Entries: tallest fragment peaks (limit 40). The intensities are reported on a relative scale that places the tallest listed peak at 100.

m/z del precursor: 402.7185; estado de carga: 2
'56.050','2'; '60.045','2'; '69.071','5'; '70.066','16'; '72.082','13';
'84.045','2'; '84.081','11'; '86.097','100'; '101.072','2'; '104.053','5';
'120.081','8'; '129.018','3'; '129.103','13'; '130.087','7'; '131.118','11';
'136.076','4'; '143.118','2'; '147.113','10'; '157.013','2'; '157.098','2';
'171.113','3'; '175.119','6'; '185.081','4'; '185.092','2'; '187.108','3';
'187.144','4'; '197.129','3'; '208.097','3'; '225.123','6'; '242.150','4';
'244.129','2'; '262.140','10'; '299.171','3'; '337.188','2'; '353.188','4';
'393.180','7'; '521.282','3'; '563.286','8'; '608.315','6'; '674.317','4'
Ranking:
1. IQGLMDK (firm, 99%)
Modified residues: none
Bond coverage: 5 of 6
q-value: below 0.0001
Species: Dicentrarchus labrax
Order taken from the database: I1-Q2
Assigned peaks:
'56.050','2' ?; '60.045','2' ?; '69.071','5' ?; '70.066','16' ?; '72.082','13' ?;
'84.045','2' imm(Q-NH3); '84.081','11' imm(K-NH3); '86.097','100' imm(L/I); '101.072','2' imm(Q); '104.053','5' imm(M);
'120.081','8' ?; '129.018','3' ?; '129.103','13' y1-H2O; '130.087','7' y1-NH3; '131.118','11' ?;
'136.076','4' ?; '143.118','2' int(GL-CO); '147.113','10' y1; '157.013','2' ?; '157.098','2' ?;
'171.113','3' int(GL); '175.119','6' ?; '185.081','4' ?; '185.092','2' ?; '187.108','3' ?;
'187.144','4' ?; '197.129','3' ?; '208.097','3' ?; '225.123','6' b2-NH3; '242.150','4' b2;
'244.129','2' y2-H2O; '262.140','10' y2; '299.171','3' b3; '337.188','2' ?; '353.188','4' ?;
'393.180','7' y3; '521.282','3' ?; '563.286','8' y5; '608.315','6' ?; '674.317','4' y6-NH3

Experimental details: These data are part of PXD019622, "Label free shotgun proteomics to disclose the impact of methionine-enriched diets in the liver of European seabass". The sample is from Dicentrarchus labrax. Experimental condition: material: liver; time: 85 days of feeding. The proteins were cleaved with trypsin. Source instrument: Q Exactive.